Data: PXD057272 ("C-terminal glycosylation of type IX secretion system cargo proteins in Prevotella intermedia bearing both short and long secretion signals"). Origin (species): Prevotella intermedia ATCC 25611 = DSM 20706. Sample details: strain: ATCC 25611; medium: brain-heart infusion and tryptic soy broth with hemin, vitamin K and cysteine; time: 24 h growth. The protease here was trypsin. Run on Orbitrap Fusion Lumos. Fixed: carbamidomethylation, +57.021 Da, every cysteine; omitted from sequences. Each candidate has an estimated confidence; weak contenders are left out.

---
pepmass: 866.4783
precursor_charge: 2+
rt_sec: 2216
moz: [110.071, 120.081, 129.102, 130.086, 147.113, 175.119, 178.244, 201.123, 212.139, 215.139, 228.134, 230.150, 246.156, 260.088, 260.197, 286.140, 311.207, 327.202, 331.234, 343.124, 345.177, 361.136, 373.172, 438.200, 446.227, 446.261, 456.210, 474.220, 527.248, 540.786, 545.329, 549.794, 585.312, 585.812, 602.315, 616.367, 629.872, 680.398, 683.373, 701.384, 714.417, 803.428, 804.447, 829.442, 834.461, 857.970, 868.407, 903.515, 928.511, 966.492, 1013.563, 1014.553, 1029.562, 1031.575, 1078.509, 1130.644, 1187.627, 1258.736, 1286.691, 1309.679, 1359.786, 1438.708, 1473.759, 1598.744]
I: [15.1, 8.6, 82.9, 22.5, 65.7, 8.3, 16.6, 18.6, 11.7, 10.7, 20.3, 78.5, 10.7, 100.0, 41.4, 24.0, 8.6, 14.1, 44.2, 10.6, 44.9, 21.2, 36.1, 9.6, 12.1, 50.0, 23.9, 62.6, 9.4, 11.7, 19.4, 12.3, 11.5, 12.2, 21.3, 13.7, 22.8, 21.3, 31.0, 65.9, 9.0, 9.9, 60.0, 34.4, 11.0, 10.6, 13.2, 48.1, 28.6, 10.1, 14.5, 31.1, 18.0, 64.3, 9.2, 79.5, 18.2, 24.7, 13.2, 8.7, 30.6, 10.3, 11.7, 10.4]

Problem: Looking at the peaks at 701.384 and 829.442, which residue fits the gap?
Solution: Spacing 128.058 -> glutamine (Q), residue mass 128.059.

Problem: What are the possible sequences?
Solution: {"SGDITKVQVTSAVDALK": "near certain"}

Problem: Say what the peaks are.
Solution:
129.102 y1-H2O
130.086 y1-NH3
147.113 y1
201.123 int(VT)
212.139 int(TK-H2O)
215.139 int(IT)
228.134 int(VQ)
230.150 int(TK)
260.088 b3
260.197 y2
286.140 int(GDI)
327.202 int(VQV)
331.234 y3
345.177 a4
373.172 b4
446.227 a5
446.261 y4
456.210 b5-H2O
474.220 b5
545.329 y5
549.794 b11-H2O^2
585.312 b12-H2O^2
585.812 b12-H2O^2 iso1
602.315 b6
616.367 y6
629.872 y12^2
680.398 y13^2
683.373 b7-H2O
701.384 b7
804.447 y8
829.442 b8
857.970 p-NH3^2
903.515 y9
928.511 b9
1013.563 y10-H2O
1014.553 y10-NH3
1029.562 b10
1031.575 y10
1130.644 y11
1187.627 b12
1258.736 y12
1286.691 b13
1359.786 y13

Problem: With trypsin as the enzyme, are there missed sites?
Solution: 1: after K6.

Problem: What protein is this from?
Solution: TonB-dependent receptor plug domain protein/RagA protein (PIOMA14_I_1589, A0A0S3UKS1), residues 128 to 144; the same sequence is also encoded elsewhere (other genes: 12).

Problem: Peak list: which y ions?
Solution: y1, y2, y3, y4, y5, y6, y8, y9, y10, y11, y12 and y13.